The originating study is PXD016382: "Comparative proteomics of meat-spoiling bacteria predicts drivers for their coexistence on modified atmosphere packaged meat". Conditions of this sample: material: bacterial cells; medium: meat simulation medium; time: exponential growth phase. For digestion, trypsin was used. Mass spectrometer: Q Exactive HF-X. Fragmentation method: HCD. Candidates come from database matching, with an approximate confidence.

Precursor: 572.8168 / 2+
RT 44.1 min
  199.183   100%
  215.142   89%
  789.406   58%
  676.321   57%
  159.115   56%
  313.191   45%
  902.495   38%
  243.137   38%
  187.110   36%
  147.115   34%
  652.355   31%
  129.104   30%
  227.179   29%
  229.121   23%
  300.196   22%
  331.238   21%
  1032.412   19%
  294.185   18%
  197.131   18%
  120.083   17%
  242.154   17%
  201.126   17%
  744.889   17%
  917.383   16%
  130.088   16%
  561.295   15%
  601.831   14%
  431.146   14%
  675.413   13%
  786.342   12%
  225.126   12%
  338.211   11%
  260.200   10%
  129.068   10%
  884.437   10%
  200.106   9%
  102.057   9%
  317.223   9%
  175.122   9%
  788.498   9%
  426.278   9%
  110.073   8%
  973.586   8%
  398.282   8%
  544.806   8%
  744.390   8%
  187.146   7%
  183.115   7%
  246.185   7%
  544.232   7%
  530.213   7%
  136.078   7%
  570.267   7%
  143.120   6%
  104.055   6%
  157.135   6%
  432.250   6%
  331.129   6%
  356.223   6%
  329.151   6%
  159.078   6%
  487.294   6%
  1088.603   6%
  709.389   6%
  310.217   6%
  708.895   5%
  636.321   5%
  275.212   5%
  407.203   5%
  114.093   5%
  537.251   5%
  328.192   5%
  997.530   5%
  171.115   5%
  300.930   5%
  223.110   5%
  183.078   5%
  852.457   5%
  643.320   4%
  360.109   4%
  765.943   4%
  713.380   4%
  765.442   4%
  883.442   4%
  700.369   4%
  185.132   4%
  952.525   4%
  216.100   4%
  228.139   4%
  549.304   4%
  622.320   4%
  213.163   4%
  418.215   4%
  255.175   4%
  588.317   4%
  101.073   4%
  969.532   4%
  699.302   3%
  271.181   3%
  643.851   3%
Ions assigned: 102.057 -> a1, 129.104 -> y1-H2O, 130.088 -> y1-NH3, 147.115 -> y1, 215.142 -> a2, 225.126 -> b2-H2O, 243.137 -> b2, 246.185 -> y2, 300.196 -> y3-NH3, 317.223 -> y3, 338.211 -> b3-H2O, 356.223 -> b3, 360.109 -> int DED, 431.146 -> int DEDA, 432.250 -> y4, 561.295 -> y5, 676.321 -> y6, 713.380 -> b6, 789.406 -> y7, 902.495 -> y8
Ranking:
1. EIIIDEDAVK, firm, 99%
Modifications: none
Chemical formula: C50H85N11O19
Intensity explained: 36%
Bonds covered: 8 of 9
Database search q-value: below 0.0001
Observed mass: 1143.619 Da
Probable second peptide in the scan: IDMSEYMEK, charge 2, m/z 573.25; its peaks: 229.121 -> b2, 407.203 -> y3, 570.267 -> y4, 786.342 -> y6, 917.383 -> y7, 1032.412 -> y8